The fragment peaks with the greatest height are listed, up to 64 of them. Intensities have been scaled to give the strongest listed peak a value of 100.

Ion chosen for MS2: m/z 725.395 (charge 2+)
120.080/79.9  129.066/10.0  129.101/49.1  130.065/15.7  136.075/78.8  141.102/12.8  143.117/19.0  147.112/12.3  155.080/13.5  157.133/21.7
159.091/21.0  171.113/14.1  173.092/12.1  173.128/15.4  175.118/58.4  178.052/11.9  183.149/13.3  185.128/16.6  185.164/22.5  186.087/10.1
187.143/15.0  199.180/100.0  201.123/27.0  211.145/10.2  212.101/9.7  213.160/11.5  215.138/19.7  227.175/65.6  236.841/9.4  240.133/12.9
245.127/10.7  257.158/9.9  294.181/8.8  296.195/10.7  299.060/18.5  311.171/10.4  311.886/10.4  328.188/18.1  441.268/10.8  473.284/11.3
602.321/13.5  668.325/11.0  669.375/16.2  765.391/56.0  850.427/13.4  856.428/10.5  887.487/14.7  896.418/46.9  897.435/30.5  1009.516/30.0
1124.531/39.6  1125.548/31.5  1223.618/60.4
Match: LIVDLMYEGGIAR 0.98
Modified residues: none | Molecular formula: C65H108N16O19S | Theoretical neutral mass: 1448.7697 Da | Matched intensity: 54% | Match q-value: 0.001 | Precursor neutral mass: 1448.775 Da | Residues the ladder does not order: G9-A12
Interpreted peaks: 175.118 = y1 +R, 473.284 = y5, 602.321 = y6 +E, 765.391 = y7 +Y, 896.418 = y8 +M, 1009.516 = y9 +L, 1124.531 = y10 +D, 1223.618 = y11 +V, 227.175 = b2 +LI, 441.268 = b4 +VD, 199.180 = a2, 143.117 = internal GI-CO, 157.133 = internal IA-CO, 171.113 = internal GI, 185.128 = internal IA, 185.164 = internal IV-CO, 213.160 = internal IV, 328.188 = internal IVD, 136.075 = imm(Y)

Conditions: Experimental condition: material: tomb wall material. The protease used was trypsin. The mass spectrometer used for acquisition was Orbitrap Exploris 480.